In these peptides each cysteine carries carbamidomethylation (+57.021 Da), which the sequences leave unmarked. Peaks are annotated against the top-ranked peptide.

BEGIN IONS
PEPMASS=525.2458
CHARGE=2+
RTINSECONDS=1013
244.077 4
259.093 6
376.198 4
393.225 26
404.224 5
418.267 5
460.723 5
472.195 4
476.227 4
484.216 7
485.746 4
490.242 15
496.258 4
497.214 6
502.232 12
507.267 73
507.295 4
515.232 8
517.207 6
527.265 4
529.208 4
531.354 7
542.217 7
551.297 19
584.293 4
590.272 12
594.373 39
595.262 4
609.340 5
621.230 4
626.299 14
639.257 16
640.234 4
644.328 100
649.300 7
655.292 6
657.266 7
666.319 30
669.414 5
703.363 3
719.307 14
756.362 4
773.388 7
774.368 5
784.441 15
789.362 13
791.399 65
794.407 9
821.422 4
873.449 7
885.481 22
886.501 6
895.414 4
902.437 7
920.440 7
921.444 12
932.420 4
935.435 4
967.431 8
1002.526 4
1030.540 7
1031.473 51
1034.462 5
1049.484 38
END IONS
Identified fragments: b2 at 259.09 | y3-NH3 at 376.20 | y3 at 393.23 | y7^2 at 460.72 | y4-NH3 at 490.24 | y4 at 507.27 | b5-H2O at 639.26 | b5-NH3 at 640.23 | y5 at 644.33 | b5 at 657.27 | y6-NH3 at 774.37 | y6 at 791.40 | y7-H2O at 902.44 | y7 at 920.44 | precursor at 1049.48
Rank 1: EEFHNFAR
Est. probability: 99%
Modifications: none | Chemical formula: C47H64N14O14 | Calculated mass: 1048.4726 Da | Matched intensity: 46% | Protein: EF-hand domain-containing protein (EDS130_LOCUS38864, A0A815NQW1) | Precursor neutral mass: 1048.477 Da | Residues the ladder does not order: F6-R8

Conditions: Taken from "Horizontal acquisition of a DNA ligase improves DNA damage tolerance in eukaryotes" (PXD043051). The sample originates from Adineta vaga. Sample details: material: whole animal soluble protein extract. The protein sample was treated with trypsin for digestion. Measured on timsTOF Pro.